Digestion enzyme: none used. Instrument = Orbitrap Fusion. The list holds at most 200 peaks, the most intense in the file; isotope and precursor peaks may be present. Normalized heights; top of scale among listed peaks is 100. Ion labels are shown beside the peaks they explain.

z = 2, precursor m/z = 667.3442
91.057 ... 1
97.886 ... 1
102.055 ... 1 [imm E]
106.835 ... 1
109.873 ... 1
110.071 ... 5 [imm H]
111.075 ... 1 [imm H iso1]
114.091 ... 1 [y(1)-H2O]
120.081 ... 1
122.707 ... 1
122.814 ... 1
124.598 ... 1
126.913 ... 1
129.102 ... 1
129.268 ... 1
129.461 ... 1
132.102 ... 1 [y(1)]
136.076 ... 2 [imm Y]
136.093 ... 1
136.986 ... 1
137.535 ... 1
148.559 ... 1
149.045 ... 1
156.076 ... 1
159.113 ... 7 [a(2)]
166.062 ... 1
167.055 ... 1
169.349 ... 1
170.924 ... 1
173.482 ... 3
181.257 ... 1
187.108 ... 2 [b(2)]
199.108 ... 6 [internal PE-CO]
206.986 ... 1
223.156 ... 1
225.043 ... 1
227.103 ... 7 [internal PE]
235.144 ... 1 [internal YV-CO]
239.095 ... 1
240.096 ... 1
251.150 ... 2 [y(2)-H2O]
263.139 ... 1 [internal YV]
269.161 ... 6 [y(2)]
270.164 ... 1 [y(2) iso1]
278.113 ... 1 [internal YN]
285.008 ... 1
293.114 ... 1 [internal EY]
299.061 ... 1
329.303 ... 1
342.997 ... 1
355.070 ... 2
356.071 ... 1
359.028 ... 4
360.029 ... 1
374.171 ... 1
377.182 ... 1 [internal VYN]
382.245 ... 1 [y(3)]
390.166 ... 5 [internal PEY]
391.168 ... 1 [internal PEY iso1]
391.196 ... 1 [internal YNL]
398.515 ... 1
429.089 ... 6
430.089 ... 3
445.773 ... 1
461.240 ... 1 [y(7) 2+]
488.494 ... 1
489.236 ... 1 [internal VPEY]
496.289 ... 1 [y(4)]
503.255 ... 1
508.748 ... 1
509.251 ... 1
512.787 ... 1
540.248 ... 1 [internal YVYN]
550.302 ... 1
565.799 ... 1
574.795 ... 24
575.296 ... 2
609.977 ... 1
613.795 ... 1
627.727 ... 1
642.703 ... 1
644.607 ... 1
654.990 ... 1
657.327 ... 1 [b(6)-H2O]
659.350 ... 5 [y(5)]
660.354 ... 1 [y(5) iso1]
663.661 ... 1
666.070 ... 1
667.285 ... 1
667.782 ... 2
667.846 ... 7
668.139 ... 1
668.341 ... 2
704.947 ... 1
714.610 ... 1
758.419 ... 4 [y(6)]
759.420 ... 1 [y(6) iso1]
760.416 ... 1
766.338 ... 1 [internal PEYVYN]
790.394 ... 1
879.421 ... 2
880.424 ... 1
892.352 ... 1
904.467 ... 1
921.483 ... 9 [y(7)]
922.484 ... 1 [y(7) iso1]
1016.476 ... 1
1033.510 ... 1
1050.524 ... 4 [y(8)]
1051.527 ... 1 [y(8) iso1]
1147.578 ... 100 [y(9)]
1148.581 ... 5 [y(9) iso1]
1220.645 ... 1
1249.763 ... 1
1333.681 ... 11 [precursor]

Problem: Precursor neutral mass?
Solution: First m/z − 1.00728, then × 2: 1332.674 Da.

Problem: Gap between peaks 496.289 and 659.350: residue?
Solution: Observed difference: 163.061. Matching residue: tyrosine (Y). Residue mass: 163.063.

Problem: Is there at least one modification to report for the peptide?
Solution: The answer is no.

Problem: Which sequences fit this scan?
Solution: SVPEYVYNLHL [99%]

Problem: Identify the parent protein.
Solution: Plakophilin-2 (PKP2, Q99959), residues 82 to 92.

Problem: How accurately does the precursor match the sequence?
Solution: Error in ppm: +1.8 (calculated m/z 667.3430).